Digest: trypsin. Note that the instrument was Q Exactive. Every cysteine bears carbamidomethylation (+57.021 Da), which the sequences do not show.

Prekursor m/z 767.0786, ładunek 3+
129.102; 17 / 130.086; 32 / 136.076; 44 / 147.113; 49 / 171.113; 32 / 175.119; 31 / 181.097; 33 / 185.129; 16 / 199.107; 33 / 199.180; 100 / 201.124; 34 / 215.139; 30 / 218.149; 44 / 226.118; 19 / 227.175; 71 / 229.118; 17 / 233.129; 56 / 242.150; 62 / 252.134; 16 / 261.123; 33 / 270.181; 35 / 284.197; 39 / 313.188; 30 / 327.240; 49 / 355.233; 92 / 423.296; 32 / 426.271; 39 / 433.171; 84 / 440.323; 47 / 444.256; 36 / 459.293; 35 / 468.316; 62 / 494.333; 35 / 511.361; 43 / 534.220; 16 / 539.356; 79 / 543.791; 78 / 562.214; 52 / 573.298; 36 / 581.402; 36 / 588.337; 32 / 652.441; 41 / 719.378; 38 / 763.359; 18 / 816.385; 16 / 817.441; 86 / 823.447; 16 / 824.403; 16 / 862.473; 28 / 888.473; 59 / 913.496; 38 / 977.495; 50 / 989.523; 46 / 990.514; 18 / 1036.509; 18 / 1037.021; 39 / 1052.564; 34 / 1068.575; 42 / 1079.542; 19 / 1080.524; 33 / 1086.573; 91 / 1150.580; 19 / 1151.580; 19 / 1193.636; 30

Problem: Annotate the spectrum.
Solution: y1 +K at 147.113 | y2 +A at 218.149 | y4 +QI at 459.293 | y5 +E at 588.337 | y7 +TQ at 817.441 | y8 +A at 888.473 | y9 +T at 989.523 | y10 +P at 1086.573 | y10^2 at 543.791 | y15^2 at 824.403 | y20^2 at 1037.021 | b2 +LL at 227.175 | b4 +AG at 355.233 | b5 +L at 468.316 | b6 +L at 581.402 | b7 +A at 652.441 | y1-18 at 129.102 | y1-17 at 130.086 | y2-17 at 201.124 | y10-18 at 1068.575 | a2 at 199.180 | a4 at 327.240 | a5 at 440.323 | int. GL at 171.113 | int. PT-18 at 181.097 | int. LA at 185.129 | int. PT at 199.107 | int. PY-28 at 233.129 | int. QI at 242.150 | int. PY at 261.123 | int. GLL at 284.197 | int. QIA at 313.188 | int. PYGD at 433.171 | int. PYGDE at 562.214 | Y immonium at 136.076 | y9 isotope at 990.514

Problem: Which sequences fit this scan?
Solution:
  LLAGLLAPYGDEPTATQEQIAK, probability 0.99

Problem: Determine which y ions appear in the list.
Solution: y1, y2, y4, y5, y7, y8, y9, y10, y15 and y20.